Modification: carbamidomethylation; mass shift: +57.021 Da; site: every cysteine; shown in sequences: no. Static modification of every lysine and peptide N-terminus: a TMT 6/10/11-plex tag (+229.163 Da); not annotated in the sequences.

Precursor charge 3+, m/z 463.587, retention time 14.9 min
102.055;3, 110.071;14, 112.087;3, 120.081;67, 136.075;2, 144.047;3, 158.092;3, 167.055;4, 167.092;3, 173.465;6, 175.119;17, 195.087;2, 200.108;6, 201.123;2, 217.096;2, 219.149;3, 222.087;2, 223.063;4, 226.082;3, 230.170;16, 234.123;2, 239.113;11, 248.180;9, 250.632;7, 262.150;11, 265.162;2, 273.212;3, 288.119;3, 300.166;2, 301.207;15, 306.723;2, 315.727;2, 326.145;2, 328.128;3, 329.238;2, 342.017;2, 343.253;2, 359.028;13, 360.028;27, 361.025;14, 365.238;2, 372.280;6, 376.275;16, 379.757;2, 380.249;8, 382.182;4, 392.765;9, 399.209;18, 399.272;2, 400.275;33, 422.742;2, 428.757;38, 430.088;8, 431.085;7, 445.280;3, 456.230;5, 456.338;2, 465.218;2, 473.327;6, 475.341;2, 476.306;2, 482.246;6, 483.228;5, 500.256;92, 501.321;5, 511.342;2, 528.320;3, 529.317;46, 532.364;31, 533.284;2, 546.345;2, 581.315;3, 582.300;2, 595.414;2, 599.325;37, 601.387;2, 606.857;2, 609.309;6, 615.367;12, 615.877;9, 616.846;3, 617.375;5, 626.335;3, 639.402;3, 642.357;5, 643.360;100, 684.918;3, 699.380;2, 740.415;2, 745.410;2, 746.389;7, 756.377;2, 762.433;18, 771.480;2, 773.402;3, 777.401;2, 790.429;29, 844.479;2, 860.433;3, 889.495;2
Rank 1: AVENFVTHSR
Match probability: 99%
Calculated mass: 1387.7411 Da | Protein match: Peptidyl-prolyl cis-trans isomerase-like 1 (CTHT_0059490, G0SES0) | Protein positions: 501-510 | Organism: Chaetomium thermophilum | Precursor neutral mass: 1387.739 Da | Order taken from the database: none
Assigned peaks: 102.055 (imm. E) | 110.071 (imm. H) | 112.087 (imm. R-NH3) | 120.081 (imm. F) | 158.092 (y1-NH3) | 175.119 (y1) | 200.108 (y3++) | 201.123 (VT internal) | 230.170 (whole tag) | 239.113 (TH internal) | 250.632 (y4++) | 262.150 (y2) | 273.212 (a1) | 300.166 (y5++) | 301.207 (b1) | 326.145 (THS internal) | 372.280 (a2) | 382.182 (y3-NH3) | 399.209 (y3) | 400.275 (b2) | 482.246 (y4-H2O) | 483.228 (y4-NH3) | 500.256 (y4) | 501.321 (a3) | 529.317 (b3) | 581.315 (y5-H2O) | 582.300 (y5-NH3) | 599.325 (y5) | 615.367 (a4) | 626.335 (b4-NH3) | 643.360 (b4) | 746.389 (y6) | 762.433 (a5) | 773.402 (b5-NH3) | 790.429 (b5) | 860.433 (y7) | 889.495 (b6)

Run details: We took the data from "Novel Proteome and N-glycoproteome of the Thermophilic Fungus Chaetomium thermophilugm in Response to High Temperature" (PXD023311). Sample: Thermochaetoides thermophila. Experimental condition: strain: CGMCC 3.17990; material: mycelium; medium: CCM medium; time: 3 days growth; temperature: 30, 50 and 55 °C mixed in one TMT set; fraction: 7. The proteins were cleaved with trypsin. MS instrument: Q Exactive Plus | fragmentation: HCD.